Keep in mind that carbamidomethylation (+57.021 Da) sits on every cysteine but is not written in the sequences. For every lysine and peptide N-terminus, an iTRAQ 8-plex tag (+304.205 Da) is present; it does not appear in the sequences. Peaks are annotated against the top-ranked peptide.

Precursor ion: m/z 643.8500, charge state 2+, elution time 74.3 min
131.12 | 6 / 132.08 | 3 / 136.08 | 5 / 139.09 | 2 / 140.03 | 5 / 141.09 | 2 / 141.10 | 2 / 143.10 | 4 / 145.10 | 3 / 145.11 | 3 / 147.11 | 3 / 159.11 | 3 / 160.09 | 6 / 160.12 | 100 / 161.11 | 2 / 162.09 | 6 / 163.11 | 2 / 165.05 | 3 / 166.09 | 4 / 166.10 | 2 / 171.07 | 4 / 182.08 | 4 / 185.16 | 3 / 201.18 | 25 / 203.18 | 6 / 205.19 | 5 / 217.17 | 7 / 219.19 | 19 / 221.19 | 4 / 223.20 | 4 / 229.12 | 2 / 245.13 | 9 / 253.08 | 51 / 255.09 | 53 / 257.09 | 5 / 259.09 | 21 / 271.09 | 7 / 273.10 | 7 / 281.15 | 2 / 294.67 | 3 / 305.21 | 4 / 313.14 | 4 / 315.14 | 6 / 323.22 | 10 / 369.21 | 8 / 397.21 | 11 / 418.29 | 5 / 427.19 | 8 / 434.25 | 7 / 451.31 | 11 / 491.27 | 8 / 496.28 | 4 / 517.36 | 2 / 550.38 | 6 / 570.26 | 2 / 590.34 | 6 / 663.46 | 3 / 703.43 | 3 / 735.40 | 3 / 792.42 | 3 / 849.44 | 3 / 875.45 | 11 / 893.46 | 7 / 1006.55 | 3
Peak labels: y1 (182.08); y2 (281.15); b1 (434.25); b2 (491.27); b4 (735.40); b5 (792.42); b6 (893.46); b7 (1006.55); b6-H2O (875.45); Imm-Y (136.08)
Best match: EGPFGTLVY
P(correct): 90%
Modifications: only the fixed ones; Molecular formula: C54[13C]7H91N12[15N]O17; Calculated monoisotopic mass: 1285.6861 Da; Precursor mass error: -0.5 ppm; Cleavages seen: 7 of 8; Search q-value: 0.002; Species: Homo sapiens; Specificity: one end was not made by the enzyme

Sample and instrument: The sample was obtained from Homo sapiens. Recorded for this sample: material: uterosacral ligament connective tissue. Enzymatic digestion was performed using trypsin. The instrument was Q Exactive.